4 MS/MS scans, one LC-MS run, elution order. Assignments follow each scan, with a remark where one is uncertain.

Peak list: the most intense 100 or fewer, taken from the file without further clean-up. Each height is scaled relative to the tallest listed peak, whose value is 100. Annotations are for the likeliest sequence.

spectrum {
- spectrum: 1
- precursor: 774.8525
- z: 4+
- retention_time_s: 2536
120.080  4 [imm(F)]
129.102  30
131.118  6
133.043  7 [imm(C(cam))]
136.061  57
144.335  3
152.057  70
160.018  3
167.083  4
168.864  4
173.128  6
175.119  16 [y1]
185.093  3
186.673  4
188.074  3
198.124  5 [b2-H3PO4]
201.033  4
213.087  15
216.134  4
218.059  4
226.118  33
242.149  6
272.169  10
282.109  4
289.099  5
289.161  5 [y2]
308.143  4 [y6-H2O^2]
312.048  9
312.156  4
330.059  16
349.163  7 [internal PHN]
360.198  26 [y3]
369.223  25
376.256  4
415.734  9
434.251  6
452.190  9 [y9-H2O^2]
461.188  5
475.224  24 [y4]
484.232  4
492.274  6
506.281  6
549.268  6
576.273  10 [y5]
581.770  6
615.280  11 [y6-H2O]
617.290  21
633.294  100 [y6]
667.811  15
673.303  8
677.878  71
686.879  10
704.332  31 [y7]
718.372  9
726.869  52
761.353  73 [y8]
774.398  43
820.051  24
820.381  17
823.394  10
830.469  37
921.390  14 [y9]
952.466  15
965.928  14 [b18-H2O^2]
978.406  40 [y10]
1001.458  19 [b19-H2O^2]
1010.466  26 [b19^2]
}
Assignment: S(+79.97)KSFEQVSGVTVPHNPSSAVGC(+57.02)GAGTDANR
Posterior probability: 25%
Other contenders: SKSFEQVS(+79.97)GVTVPHNPSSAVGC(+57.02)GAGTDANR (25%); SKS(+79.97)FEQVSGVTVPHNPSSAVGC(+57.02)GAGTDANR (25%); SKSFEQVSGVT(+79.97)VPHNPSSAVGC(+57.02)GAGTDANR (10%); something else (15%)
Too few site-determining ions to place the modification firmly.
Protein: Hyccin (HYCC1, Q9BYI3)
Protein positions: 451-480

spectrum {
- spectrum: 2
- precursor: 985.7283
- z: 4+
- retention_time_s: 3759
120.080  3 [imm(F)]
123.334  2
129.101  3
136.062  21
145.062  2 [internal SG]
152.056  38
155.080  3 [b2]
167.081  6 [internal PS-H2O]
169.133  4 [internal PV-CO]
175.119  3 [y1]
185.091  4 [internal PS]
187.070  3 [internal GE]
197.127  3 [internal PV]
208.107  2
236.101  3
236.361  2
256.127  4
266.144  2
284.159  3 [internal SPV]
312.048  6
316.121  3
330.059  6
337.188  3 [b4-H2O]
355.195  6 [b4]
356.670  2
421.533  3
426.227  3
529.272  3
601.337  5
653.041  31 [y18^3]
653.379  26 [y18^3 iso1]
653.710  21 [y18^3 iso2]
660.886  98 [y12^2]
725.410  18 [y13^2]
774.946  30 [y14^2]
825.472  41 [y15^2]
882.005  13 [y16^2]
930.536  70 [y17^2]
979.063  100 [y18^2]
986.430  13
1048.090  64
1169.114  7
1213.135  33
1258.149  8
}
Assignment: GPLSQN(+0.98)GS(+79.97)FGPSPVSGGEC(+57.02)SPPLTVEPPVRPLSATLNR
Posterior probability: 75%
Other contenders: something else (25%)

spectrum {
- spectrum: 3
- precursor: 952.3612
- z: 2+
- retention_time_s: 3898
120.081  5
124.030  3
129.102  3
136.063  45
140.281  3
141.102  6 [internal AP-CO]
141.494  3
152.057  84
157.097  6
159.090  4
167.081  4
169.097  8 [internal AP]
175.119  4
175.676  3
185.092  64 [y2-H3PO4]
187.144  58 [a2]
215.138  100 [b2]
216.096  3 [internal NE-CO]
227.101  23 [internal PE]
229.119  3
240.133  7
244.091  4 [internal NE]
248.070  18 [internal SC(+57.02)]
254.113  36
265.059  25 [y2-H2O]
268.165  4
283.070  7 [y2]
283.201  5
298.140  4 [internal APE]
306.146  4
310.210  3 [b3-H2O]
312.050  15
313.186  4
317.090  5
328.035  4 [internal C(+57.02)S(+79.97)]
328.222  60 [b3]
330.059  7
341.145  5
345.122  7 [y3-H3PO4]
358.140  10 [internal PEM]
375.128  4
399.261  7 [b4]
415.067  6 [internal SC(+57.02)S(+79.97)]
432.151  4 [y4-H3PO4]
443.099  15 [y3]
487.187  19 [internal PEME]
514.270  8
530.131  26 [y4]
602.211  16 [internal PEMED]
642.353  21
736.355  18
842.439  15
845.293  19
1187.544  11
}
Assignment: TLLAPEMEDNEMSC(+57.02)S(+79.97)P
Posterior probability: 90%
Error: -0.4 ppm
Cleavages seen: 6 of 15
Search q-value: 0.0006
Protein: tRNA (cytidine(32)/guanosine(34)-2'-O)-methyltransferase (FTSJ1, Q9UET6)
Protein positions: 314-329
Cleavage: one end was not made by the enzyme
Residues the ladder does not order: T1-L2, P5-M12, S15-P16

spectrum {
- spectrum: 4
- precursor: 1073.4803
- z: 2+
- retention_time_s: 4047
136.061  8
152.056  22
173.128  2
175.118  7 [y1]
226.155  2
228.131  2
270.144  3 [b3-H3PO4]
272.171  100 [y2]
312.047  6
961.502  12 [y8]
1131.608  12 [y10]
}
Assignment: S(+79.97)LSTN(+0.98)GENMGLAVQYLDPR
Posterior probability: 75%
Other contenders: S(+79.97)LSTNGEN(+0.98)MGLAVQYLDPR (10%); something else (15%)
Protein: Mitogen-activated protein kinase kinase kinase 3 (MAP3K3, Q99759)
Protein positions: 314-332

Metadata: The sample under study is from Homo sapiens. Sample details: material: cancer cell line. Cleavage enzyme: trypsin. Tandem mass spectra were obtained on Q Exactive Plus.